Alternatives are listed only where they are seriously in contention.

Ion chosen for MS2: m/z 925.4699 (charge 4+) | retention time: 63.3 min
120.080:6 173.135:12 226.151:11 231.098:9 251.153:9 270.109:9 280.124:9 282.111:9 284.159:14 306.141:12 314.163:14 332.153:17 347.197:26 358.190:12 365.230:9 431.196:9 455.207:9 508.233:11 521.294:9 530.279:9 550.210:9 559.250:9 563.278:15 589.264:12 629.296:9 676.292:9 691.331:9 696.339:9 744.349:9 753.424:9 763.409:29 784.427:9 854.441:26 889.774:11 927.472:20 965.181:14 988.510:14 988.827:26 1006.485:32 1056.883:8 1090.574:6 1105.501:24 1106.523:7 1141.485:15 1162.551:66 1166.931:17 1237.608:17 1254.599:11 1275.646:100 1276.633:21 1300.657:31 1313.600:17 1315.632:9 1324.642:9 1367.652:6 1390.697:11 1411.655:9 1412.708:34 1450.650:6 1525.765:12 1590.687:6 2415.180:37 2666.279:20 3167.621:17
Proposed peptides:
  LSTETGFALLGGHPSFLTTQDIHLGVNESLTDTAR (90%)
PTMs: none
Chemical formula: C162H256N44O55
Theoretical neutral mass: 3697.8588 Da
Precursor error: -2.2 ppm
Bonds covered: 14 of 34
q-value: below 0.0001
Identified fragments: 347.20 = y3 | 563.28 = y5 | 763.41 = y7 | 1006.49 = y9 | 1162.55 = y11 | 1275.65 = y12 | 1412.71 = y13 | 2415.18 = y22 | 1276.63 = y23^2+ | 2666.28 = y25 | 988.51 = y28^3+ | 3167.62 = y30 | 1166.93 = y33^3+ | 1090.57 = b11 | 1324.64 = y25-H2O^2+ | 284.16 = b3-H2O | 231.10 = TE internal | 306.14 = TGF internal | 120.08 = Imm-F

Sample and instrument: Enzymatic digestion was performed using trypsin.